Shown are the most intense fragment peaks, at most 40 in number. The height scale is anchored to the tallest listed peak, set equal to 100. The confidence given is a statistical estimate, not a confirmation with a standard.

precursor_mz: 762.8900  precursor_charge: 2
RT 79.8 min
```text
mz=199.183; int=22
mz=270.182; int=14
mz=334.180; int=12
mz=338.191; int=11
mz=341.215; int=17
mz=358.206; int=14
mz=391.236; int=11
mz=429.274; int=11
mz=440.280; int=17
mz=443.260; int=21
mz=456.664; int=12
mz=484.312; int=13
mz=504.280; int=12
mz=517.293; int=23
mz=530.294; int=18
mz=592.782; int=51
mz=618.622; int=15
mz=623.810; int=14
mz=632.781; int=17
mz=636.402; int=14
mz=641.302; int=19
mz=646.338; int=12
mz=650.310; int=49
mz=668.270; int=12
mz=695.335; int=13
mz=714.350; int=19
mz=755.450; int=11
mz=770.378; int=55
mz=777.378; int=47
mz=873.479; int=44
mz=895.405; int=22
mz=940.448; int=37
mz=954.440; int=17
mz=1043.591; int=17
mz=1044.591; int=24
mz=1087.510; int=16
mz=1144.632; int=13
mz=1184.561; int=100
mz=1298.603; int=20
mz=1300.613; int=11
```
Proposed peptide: ILNPFYMEIAADK
Confidence: 99%
Modifications: none; Formula: C71H109N15O20S; Precursor error: -2.6 ppm; Explained intensity: 40%; Bond coverage: 7 of 12; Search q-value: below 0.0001; Protein: CMP-N-acetylneuraminate-beta-galactosamide-alpha-2,3-sialyltransferase 4 (ST3GAL4, A0AAA9TT54); Protein positions: 323-335; Measured neutral mass: 1523.765 Da; Stretches of unproven order: I9-K13
Annotation:
  199.183 a2+
  341.215 b3+
  517.293 y5+
  592.782 y10++
  646.338 y6+
  668.270 int PFYME
  777.378 y7+
  940.448 y8+
  1087.510 y9+
  1184.561 y10+
  1298.603 y11+

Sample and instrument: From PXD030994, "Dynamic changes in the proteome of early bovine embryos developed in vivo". The sample was taken from Bos taurus. The sample: strain: Holstein (donor dams); material: pooled embryos; setting: developed in vivo; time: 8-12 cell stage. enzyme=trypsin. These spectra were measured on timsTOF Pro.